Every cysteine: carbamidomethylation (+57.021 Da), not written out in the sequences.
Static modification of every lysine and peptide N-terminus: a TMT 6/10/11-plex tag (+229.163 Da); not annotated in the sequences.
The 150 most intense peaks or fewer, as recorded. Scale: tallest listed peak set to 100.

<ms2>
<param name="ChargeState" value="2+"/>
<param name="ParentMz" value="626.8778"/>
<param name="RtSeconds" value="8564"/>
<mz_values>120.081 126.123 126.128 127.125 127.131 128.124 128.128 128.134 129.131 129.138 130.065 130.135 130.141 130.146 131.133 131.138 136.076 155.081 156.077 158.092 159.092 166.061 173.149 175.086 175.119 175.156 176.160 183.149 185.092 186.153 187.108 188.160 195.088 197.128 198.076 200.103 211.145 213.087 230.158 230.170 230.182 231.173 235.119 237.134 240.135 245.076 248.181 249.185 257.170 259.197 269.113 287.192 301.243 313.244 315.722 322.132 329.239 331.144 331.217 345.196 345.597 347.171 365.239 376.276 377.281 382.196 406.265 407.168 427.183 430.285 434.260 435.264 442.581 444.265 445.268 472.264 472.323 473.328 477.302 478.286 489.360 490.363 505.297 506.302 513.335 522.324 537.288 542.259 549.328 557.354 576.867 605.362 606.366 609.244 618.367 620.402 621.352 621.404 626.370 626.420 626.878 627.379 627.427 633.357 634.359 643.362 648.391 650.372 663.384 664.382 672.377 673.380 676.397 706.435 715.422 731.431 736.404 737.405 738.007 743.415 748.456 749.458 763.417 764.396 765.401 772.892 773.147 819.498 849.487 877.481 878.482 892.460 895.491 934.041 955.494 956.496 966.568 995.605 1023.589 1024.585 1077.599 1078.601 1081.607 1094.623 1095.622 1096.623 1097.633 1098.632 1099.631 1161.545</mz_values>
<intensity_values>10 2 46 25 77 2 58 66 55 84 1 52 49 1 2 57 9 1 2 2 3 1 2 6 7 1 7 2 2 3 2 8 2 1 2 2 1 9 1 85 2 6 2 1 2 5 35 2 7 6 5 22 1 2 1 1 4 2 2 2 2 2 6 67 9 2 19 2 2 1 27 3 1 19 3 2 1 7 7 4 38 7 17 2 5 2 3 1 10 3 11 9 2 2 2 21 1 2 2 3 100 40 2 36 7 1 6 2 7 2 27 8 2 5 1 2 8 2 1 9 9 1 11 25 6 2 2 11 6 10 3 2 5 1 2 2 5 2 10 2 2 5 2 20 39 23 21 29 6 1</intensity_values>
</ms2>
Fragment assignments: 376.276 y1, 489.360 y2, 620.402 y3, 748.456 y4, 819.498 y5, 966.568 y6, 287.192 b1, 434.260 b2, 505.297 b3, 633.357 b4, 764.396 b5, 877.481 b6, 731.431 y4-NH3, 259.197 a1, 406.265 a2, 477.302 a3, 605.362 a4, 736.404 a5, 849.487 a6, 618.367 precursor-NH3^2, 626.878 precursor^2, 331.144 internal-AQM, 347.171 internal-FAQ, 120.081 imm. F, 230.170 whole tag, 126.123 reporter ion, 126.128 reporter ion, 127.125 reporter ion, 127.131 reporter ion, 128.124 reporter ion, 128.128 reporter ion, 128.134 reporter ion, 129.131 reporter ion, 129.138 reporter ion, 130.135 reporter ion, 130.141 reporter ion, 130.146 reporter ion, 131.133 reporter ion, 131.138 reporter ion, 231.173 whole tag M+1, 377.281 y1 M+1, 435.264 b2 M+1, 490.363 y2 M+1, 506.302 b3 M+1, 606.366 a4 M+1, 621.404 y3 M+1, 627.379 precursor^2 M+1, 634.359 b4 M+1, 737.405 a5 M+1, 749.458 y4 M+1, 765.401 b5 M+1, 878.482 b6 M+1
Match: GFAQMLK (0.99)
Modifications: only the fixed ones; Calculated mass: 1251.7415 Da; Error: -0.4 ppm; Share of listed intensity explained: 70%; Bond coverage: 6 of 6; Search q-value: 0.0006; Source protein: T-complex protein 1 subunit theta (CCT8, P50990); Taxon: Homo sapiens; Observed mass: 1251.741 Da

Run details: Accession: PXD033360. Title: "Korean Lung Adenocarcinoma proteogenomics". In terms of species, the sample is from Homo sapiens. The sample: material: lung tissue; clinical group: never-smoker lung adenocarcinoma without EGFR or ALK alteration; extract: tryptic peptides, high-pH reversed-phase fraction, global proteome; fraction: 2. The proteins were cleaved with trypsin. Spectra were recorded on Q Exactive using HCD fragmentation.